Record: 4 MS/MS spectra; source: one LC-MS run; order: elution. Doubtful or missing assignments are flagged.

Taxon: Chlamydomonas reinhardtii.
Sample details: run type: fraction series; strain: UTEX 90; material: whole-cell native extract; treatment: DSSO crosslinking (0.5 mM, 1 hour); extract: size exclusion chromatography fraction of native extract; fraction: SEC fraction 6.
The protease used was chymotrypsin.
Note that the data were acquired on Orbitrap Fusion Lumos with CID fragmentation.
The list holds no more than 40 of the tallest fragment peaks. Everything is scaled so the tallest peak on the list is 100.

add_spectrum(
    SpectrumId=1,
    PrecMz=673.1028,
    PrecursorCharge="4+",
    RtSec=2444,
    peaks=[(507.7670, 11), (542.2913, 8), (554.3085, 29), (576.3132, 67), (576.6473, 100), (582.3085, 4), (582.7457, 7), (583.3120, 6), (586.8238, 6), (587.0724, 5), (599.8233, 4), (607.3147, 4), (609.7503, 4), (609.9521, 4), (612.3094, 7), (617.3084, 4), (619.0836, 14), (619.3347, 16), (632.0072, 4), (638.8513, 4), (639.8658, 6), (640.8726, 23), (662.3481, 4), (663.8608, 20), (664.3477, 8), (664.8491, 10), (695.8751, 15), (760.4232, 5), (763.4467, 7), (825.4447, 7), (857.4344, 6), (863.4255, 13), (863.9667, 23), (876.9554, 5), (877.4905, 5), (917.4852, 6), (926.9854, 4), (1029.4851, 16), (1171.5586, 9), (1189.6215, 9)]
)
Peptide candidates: {"TDEERLIGDAAKNQATVNPKRTVY": 0.90}
Elemental formula: C114H189N35O40
Observed mass: 2688.382 Da
Peak assignments: 554.3085 is y(15)(3+); 586.8238 is y(21)(4+); 587.0724 is y(21)(4+) 13C; 619.0836 is y(22)(4+); 619.3347 is y(22)(4+) 13C; 638.8513 is y(11)(2+); 695.8751 is y(12)(2+); 763.4467 is y(6); 857.4344 is b(7); 877.4905 is y(7); 1029.4851 is b(9); 1171.5586 is b(11)

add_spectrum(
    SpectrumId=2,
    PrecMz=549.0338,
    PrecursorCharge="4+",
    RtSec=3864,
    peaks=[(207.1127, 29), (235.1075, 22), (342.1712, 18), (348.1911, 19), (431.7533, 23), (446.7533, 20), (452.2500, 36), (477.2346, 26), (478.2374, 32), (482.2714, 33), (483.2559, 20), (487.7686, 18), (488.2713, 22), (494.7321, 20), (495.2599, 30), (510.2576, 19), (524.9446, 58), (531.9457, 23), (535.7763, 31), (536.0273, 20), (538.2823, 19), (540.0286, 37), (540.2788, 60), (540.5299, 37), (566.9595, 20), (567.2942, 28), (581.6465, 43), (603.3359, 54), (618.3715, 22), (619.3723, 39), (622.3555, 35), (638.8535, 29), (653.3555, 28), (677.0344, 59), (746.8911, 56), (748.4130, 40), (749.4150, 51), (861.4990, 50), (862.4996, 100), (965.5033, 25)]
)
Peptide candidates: {"EKENVTSEALEAARVAANKY": 0.90}
Elemental formula: C93H153N27O34
Observed mass: 2192.106 Da
Peak assignments: 342.1712 is b(6)-18(2+); 446.7533 is y(8)(2+); 482.2714 is y(9)(2+); 494.7321 is b(9)(2+); 495.2599 is y(4); 510.2576 is b(14)(3+); 531.9457 is y(15)(3+); 538.2823 is y(10)-17(2+); 566.9595 is b(16)(3+); 567.2942 is b(16)(3+) 13C; 603.3359 is y(11)(2+); 638.8535 is y(12)(2+); 746.8911 is y(14)(2+)

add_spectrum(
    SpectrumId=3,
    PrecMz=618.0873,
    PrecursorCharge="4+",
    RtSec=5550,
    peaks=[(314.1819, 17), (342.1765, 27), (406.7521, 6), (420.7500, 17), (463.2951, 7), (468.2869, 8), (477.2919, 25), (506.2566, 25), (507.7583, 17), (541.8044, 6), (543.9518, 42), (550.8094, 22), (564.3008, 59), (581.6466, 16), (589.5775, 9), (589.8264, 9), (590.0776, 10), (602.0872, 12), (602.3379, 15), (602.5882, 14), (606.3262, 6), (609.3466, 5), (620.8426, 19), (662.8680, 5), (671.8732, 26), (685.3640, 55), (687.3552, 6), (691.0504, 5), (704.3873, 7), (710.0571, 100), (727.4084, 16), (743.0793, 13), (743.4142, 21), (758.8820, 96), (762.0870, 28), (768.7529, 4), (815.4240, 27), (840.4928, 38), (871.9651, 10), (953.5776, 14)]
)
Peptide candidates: {"GGAGVGKTVLIM[Oxidation]ELINNVAKAHGGF": 0.99}
Elemental formula: C109H181N31O32S
Observed mass: 2468.320 Da
Peak assignments: 314.1819 is a(5); 342.1765 is b(5); 420.7500 is b(10)(2+); 468.2869 is b(11)-18(2+); 477.2919 is b(11)(2+); 506.2566 is y(14)(3+); 507.7583 is y(10)(2+); 541.8044 is b(12)-18(2+); 543.9518 is y(15)(3+); 550.8094 is b(12)(2+); 564.3008 is y(11)(2+); 581.6466 is y(16)(3+); 589.5775 is y(23)(4+); 589.8264 is y(23)(4+) 13C; 590.0776 is y(23)(4+) 13C2; 602.0872 is p-64(4+); 602.3379 is p-64(4+) 13C; 602.5882 is p-64(4+) 13C2; 606.3262 is b(13)-18(2+); 620.8426 is y(12)(2+); 662.8680 is b(14)-18(2+); 671.8732 is b(14)(2+); 685.3640 is y(13)(2+); 687.3552 is y(7); 691.0504 is y(19)(3+); 710.0571 is y(20)(3+); 727.4084 is b(9); 743.0793 is y(21)(3+); 743.4142 is y(21)(3+) 13C; 758.8820 is y(14)(2+); 762.0870 is y(22)(3+); 768.7529 is b(24)(3+); 815.4240 is y(15)(2+); 840.4928 is b(10); 871.9651 is y(16)(2+); 953.5776 is b(11)

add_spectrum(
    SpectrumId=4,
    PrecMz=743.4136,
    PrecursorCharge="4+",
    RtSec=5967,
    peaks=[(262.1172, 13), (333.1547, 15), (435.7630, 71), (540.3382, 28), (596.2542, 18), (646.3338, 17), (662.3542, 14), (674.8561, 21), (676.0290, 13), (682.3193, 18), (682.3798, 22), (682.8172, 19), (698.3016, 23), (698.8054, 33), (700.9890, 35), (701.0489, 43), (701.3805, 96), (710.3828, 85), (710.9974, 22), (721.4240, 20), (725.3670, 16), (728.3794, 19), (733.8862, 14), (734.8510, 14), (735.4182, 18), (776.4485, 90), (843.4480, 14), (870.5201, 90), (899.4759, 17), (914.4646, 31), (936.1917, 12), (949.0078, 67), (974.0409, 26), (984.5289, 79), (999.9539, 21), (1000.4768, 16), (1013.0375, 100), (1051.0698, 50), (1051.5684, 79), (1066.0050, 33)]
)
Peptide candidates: {"VKPPAADAAATAAAAAAGPDLSLVPPLGAIRF": 0.60, "another sequence or form": 0.40}
Observed mass: 2969.625 Da
Peak assignments: 435.7630 is y(8)(2+); 662.3542 is b(7)-17; 701.3805 is b(17)-18(2+); 710.3828 is b(17)(2+); 776.4485 is y(15)(2+); 870.5201 is y(8); 1051.0698 is b(24)(2+); 1051.5684 is b(24)(2+) 13C